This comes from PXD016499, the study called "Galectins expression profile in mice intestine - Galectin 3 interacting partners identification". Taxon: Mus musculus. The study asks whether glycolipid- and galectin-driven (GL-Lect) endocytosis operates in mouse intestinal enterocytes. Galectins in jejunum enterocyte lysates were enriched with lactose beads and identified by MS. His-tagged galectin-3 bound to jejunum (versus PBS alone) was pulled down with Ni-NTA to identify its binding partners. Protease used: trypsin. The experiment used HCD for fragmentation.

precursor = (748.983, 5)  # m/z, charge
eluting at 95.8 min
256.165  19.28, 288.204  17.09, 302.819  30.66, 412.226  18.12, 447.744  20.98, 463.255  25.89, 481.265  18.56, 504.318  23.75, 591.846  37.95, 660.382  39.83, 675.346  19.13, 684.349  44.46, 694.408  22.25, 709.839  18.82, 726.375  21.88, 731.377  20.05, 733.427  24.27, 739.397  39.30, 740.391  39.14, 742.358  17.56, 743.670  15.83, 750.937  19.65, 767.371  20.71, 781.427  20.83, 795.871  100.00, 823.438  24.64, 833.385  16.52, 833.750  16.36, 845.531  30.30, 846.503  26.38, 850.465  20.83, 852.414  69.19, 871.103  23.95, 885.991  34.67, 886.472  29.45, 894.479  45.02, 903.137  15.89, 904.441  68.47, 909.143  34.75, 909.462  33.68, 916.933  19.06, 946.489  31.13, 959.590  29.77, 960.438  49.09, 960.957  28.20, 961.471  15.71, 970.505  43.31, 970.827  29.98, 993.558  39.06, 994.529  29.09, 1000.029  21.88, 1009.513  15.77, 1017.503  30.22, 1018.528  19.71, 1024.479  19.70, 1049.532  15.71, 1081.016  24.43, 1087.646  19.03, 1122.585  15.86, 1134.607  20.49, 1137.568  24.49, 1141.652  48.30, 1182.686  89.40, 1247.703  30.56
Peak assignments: y11^2 709.839 | y12^2 767.371 | y13^2 795.871 | y14^2 852.414 | y15^2 916.933 | y16^2 960.438 | y17^2 1024.479 | y18^2 1081.016 | y19^2 1137.568 | y22^3 871.103 | y24^3 946.489 | b8 833.385 | b10 1017.503 | y8-18 993.558 | y8-17 994.529 | y9-18 1122.585 | int(AAL) 256.165
Possible sequences:
  LTC(cam)TANTAALLISHLLQSEIGDYDETLDREHLK | 0.90
Theoretical neutral mass: 3739.8727 Da
Intensity explained: 29%
Bond coverage: 13 of 32
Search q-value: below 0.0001
Protein: FERM, ARHGEF and pleckstrin domain-containing protein 2 (Farp2, Q91VS8)
Species: Mus musculus
Neutral mass: 3739.879 Da
Residues whose order the peaks leave open: L1-A8, I12-H14, Y23-K33